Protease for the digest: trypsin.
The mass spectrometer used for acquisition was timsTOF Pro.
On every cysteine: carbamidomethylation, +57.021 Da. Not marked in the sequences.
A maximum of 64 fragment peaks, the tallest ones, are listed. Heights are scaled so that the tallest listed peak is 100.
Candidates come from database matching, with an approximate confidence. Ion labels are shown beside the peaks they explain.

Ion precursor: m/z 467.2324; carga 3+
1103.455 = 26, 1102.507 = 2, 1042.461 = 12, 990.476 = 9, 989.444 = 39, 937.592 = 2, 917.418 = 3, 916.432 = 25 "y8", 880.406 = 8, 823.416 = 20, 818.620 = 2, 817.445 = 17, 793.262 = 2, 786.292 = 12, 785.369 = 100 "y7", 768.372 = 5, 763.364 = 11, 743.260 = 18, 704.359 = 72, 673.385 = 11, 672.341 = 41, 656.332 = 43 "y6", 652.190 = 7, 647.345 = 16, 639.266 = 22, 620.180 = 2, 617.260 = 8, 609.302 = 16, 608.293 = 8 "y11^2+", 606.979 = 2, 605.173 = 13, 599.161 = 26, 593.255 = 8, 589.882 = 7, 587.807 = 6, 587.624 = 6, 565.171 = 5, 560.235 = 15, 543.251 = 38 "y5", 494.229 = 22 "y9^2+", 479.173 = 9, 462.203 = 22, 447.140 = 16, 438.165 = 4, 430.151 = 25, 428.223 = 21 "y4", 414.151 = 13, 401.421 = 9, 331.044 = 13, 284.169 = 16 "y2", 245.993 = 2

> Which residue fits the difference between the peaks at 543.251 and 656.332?
That is a gap of 113.081, so it matches leucine or isoleucine (L/I) (residue mass 113.084).

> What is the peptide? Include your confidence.
AILDAMELDSGHK
Assignment confidence: almost certain, 99%